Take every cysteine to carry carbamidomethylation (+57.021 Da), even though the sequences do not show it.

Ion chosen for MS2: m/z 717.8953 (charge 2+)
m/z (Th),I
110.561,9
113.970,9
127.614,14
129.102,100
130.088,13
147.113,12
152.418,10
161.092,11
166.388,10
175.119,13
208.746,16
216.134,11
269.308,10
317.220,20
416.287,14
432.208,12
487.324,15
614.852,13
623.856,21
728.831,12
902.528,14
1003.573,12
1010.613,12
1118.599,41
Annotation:
m/z 147.113: y1
m/z 317.220: y3
m/z 416.287: y4
m/z 487.324: y5
m/z 902.528: y10
m/z 1003.573: y11
m/z 1118.599: y12
m/z 623.856: y13^2
m/z 432.208: b4
m/z 129.102: y1-18
m/z 130.088: y1-17
m/z 614.852: y13-18^2
m/z 161.092: a2
m/z 216.134: int. SK
ID: TSKDTSASAVAVGLK
Estimated confidence: high, 99%
Monoisotopic mass: 1433.7726 Da
Precursor error: +2.4 ppm
Share of listed intensity explained: 73%
Bonds covered: 8 of 14
From protein: Trifunctional enzyme subunit alpha, mitochondrial (HADHA, P40939)
Measured neutral mass: 1433.776 Da
Residues whose order the peaks leave open: T1-S2, S6-V10, G13-L14

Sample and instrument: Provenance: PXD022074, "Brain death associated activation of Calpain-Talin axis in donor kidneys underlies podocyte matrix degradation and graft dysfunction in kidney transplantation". Origin (species): Homo sapiens. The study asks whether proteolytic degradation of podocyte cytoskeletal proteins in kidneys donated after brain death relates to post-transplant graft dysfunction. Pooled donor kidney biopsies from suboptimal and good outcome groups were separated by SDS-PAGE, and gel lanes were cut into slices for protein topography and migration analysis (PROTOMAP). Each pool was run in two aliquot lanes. The sample: run type: fraction series; material: kidney cortex biopsy, pooled; fraction: gel slice 15. Proteins were subjected to digestion with trypsin. These spectra were measured on Q Exactive HF.